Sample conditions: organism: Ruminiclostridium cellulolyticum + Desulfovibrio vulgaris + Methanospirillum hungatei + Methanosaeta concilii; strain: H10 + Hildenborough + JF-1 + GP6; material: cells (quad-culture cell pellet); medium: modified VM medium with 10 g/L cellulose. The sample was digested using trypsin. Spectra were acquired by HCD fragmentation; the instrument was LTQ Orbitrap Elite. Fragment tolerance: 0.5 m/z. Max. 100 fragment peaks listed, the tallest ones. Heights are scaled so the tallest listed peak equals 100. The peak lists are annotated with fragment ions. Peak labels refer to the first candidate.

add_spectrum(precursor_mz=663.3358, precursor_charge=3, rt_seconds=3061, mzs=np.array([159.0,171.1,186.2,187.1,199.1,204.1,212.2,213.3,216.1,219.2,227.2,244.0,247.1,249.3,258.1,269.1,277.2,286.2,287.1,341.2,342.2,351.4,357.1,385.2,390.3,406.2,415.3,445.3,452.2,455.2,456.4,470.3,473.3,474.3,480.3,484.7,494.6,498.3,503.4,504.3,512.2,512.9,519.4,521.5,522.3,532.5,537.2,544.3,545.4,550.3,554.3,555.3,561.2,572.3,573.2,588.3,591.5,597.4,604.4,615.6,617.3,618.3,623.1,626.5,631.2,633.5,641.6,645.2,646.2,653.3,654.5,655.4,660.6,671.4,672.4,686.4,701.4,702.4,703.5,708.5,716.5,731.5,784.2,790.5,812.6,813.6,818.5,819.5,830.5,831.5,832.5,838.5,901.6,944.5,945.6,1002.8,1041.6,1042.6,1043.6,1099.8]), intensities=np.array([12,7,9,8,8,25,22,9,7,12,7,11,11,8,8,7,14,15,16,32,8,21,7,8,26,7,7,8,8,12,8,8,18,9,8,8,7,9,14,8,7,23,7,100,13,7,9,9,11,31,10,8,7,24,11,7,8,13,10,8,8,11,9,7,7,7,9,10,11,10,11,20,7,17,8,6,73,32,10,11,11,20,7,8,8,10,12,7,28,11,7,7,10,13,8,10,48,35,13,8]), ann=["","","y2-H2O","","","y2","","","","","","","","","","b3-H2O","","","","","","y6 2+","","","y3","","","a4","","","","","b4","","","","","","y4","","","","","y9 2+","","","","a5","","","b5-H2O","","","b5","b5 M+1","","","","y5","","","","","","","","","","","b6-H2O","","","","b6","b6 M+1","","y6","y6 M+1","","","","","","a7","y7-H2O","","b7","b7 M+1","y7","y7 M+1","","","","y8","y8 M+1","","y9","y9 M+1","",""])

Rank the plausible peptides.
1. ASQWVVFEPNEPTLWGK 0.99

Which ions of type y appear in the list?
y2, y3, y4, y5, y6, y7, y8 and y9.

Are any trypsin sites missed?
There are none.